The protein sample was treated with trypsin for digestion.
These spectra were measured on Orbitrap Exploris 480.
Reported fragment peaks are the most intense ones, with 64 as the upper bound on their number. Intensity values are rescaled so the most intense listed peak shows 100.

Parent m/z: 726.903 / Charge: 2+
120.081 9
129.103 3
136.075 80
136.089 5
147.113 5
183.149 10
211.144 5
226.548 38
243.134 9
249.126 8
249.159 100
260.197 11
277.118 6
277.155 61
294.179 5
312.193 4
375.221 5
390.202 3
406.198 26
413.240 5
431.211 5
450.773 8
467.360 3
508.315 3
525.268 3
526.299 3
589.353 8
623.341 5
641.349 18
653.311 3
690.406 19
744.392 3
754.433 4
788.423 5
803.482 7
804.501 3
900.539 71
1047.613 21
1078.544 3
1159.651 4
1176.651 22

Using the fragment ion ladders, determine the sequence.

The precursor has m/z 726.903 and charge 2+, which gives a neutral mass of 1451.791 Da.

The y series goes from the C-terminus, and its starting value is water plus a proton (19.018):
y1 147.113: +128.095 = K
y2 260.197: +113.084 = L/I
y3 375.221: +115.024 = D
y5 589.353: +214.132 = a gap that fits L/I + T (order open)
y6 690.406: +101.053 = T
y7 803.482: +113.076 = L/I
y8 900.539: +97.057 = P
y9 1047.613: +147.074 = F
y10 1176.651: +129.038 = E
The last y ion falls 276.15 short of MH+, which corresponds to a gap that fits L/I + Y (order open)

b series read N-terminus first; origin at a proton (1.007):
b2 277.155: +276.148 = a gap that fits L/I + Y (order open)
b3 406.198: +129.043 = E

Putting the steps together: (276.148 Da)EFPLT(214.132 Da)DLK. This is not a full sequence. Mass does not tell L from I, so L stands for either.

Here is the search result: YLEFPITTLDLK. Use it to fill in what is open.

276.148: YL, 276.147 by calculation
214.132: TL, 214.132 by calculation
Total: 1451.791 Da calculated, 1451.791 Da from the precursor.

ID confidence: confident, 99%
Peak labels: 249.159 is a2+; 136.075 is immonium Y; 900.539 is y8+; 277.155 is b2+; 406.198 is b3+; 1176.651 is y10+; 1047.613 is y9+; 690.406 is y6+; 641.349 is PITTLD internal; 260.197 is y2+; 183.149 is PI-CO internal; 243.134 is LE internal; 120.081 is immonium F; 450.773 is y8++; 589.353 is y5+; 803.482 is y7+; 277.118 is EF internal; 431.211 is TTLD internal; 147.113 is y1+; 413.240 is PITT internal; 211.144 is PI internal; 375.221 is y3+; 294.179 is PIT-H2O internal; 312.193 is PIT internal; 129.103 is y1-H2O+; 390.202 is LEF internal